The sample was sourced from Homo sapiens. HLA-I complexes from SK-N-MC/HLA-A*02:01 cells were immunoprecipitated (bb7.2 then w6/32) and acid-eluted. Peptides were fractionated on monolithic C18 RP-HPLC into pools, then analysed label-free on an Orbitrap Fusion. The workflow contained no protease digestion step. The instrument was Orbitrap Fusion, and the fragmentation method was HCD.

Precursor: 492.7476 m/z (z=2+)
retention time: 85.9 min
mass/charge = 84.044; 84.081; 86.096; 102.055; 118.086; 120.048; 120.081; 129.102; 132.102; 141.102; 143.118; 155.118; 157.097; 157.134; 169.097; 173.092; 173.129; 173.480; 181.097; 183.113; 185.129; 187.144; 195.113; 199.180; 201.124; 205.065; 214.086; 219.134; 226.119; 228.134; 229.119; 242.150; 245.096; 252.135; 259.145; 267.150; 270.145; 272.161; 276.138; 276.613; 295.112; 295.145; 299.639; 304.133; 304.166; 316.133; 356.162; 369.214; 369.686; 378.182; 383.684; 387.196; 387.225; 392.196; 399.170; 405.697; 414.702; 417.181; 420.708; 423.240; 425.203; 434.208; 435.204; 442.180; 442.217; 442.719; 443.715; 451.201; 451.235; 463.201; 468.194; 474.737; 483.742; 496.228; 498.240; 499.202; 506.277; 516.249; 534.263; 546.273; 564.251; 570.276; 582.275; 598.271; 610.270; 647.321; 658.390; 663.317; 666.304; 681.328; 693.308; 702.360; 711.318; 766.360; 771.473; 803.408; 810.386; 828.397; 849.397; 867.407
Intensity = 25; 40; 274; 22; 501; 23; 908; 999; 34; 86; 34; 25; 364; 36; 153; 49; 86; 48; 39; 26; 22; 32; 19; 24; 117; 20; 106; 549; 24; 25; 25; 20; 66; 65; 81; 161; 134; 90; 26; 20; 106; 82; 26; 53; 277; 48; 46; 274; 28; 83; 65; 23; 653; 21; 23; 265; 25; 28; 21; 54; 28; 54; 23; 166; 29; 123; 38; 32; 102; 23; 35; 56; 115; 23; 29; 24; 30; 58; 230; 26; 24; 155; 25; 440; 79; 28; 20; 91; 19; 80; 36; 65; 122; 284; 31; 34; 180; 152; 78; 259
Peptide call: GVFFM[Oxidation]PATV (confident, 99%)
Modified residues: oxidation on M5; Elemental formula: C47H69N9O12S; Monoisotopic mass: 983.4786 Da; Intensity explained: 75%; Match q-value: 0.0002; Neutral mass: 983.481 Da; Stretches of unproven order: G1-V2, P6-A7
Peak annotations: {"y1 +V": 118.086, "y2 +T": 219.134, "y4 +PA": 387.225, "y5 +M[Oxidation]": 534.263, "y6 +F": 681.328, "y7 +F": 828.397, "b2 +GV": 157.097, "b3 +F": 304.166, "b4 +F": 451.235, "b5 +M[Oxidation]": 598.271, "b7 +PA": 766.360, "b8 +T": 867.407, "y2-H2O": 201.124, "y3-H2O": 272.161, "y4-H2O": 369.214, "y5-H2O": 516.249, "y6-H2O": 663.317, "y7-H2O": 810.386, "b7-CH4SO": 702.360, "b8-CH4SO": 803.408, "b8-H2O": 849.397, "a2": 129.102, "a4": 423.240, "a5": 570.276, "precursor-H2O++": 483.742, "internal PA-CO": 141.102, "internal PA": 169.097, "internal AT": 173.092, "internal M[Oxidation]P": 245.096, "internal PAT-H2O": 252.135, "internal FF-CO": 267.150, "internal PAT": 270.145, "internal FM[Oxidation]": 295.112, "internal FF": 295.145, "internal M[Oxidation]PA": 316.133, "internal M[Oxidation]PAT": 417.181, "internal FFM[Oxidation]": 442.180, "internal FM[Oxidation]PA": 463.201, "immonium F": 120.081}